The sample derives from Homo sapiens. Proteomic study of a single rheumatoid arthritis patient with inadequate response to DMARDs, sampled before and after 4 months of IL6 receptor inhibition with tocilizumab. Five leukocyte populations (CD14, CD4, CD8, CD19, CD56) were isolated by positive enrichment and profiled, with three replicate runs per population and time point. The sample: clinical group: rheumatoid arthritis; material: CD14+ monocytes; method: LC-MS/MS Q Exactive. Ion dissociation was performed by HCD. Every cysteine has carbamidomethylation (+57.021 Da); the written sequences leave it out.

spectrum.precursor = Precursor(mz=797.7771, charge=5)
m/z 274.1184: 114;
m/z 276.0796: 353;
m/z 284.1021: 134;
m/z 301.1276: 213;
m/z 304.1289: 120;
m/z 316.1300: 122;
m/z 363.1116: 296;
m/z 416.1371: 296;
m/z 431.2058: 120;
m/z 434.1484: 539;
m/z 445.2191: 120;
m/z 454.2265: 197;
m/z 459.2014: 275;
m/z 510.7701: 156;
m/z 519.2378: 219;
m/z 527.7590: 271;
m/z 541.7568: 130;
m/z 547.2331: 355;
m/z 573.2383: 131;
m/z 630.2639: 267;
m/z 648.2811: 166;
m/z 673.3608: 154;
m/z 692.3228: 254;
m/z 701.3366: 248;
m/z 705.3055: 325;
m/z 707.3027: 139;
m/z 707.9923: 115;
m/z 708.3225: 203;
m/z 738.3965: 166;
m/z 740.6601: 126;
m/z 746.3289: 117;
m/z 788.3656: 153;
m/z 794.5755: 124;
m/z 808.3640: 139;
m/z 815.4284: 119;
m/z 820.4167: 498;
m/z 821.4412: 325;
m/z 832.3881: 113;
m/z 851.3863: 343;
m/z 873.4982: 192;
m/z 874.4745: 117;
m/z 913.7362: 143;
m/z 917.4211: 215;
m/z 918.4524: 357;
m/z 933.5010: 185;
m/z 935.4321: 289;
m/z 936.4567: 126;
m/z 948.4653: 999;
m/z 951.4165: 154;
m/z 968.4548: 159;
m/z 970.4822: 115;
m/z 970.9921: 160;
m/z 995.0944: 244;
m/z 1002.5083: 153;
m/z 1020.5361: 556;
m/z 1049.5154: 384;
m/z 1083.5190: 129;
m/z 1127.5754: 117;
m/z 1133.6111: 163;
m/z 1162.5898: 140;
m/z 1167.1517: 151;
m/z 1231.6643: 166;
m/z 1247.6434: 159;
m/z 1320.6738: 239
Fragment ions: 692.3228 y5, 820.4167 y6 +K, 933.5010 y7 +I, 1020.5361 y8 +S, 510.7701 y8 2+, 1133.6111 y9 +L, 1247.6434 y10 +N, 918.4524 y14 2+, 968.4548 y23 3+, 459.2014 b4, 573.2383 b5 +N, 701.3366 b6 +K, 788.3656 b7 +S, 935.4321 b8 +F, 541.7568 b9 2+ +F, 707.3027 b12 2+ +TDD, 746.3289 b19 3+, 808.3640 b20 3+ +W, 851.3863 b21 3+ +E, 951.4165 b23 3+ +WN, 1002.5083 y8-H2O, 304.1289 b3-H2O, 917.4211 b8-H2O, 431.2058 a4
Candidate peptides:
* GTYHNKSFFTDDDKQDHLSWEWNLSIKKEWTE (near certain)
PTMs: none
Mass error: +2.5 ppm
Matched intensity: 37%
Backbone bonds with an ion: 17 of 31
Organism: Homo sapiens
Measured neutral mass: 3983.849 Da
Order taken from the database: G1-H4, T10-D12, D13-L18, K28-E32